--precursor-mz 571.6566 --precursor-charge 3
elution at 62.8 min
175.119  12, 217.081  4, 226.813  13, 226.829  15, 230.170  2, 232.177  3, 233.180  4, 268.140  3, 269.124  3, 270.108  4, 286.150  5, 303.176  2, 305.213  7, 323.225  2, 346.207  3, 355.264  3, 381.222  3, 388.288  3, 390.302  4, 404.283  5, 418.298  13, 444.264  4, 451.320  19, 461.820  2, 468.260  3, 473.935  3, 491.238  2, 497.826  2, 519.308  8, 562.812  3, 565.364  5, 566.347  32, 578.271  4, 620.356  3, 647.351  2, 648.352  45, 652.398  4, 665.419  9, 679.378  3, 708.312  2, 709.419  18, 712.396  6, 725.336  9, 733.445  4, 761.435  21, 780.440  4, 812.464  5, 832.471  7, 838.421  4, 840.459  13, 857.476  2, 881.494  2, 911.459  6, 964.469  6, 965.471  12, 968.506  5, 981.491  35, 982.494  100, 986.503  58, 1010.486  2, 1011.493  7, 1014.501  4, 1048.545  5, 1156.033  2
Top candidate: [+304.2071]-VDEIATDVDK[+304.2071] (0.99)
Molecular formula: C62[13C]14H127N13[15N]4O26
Calculated monoisotopic mass: 1711.9489 Da
Precursor error: -0.6 ppm
Intensity explained: 29%
Bond coverage: 9 of 9
Precursor neutral mass: 1711.948 Da
Peak annotations: b3+ at 648.35 | y2+ at 566.35 | b4+ at 761.44 | y1+ at 451.32 | y3+ at 665.42 | b2+ at 519.31 | b5+ at 832.47 | whole tag at 305.21 | b7+ at 1048.55 | b1+ at 404.28 | y4+ at 780.44 | a4+ at 733.45 | a3+ at 620.36 | y6-NH3++ at 468.26 | y5+ at 881.49

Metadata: Protein cleavage by trypsin. These spectra were measured on Orbitrap Fusion Lumos.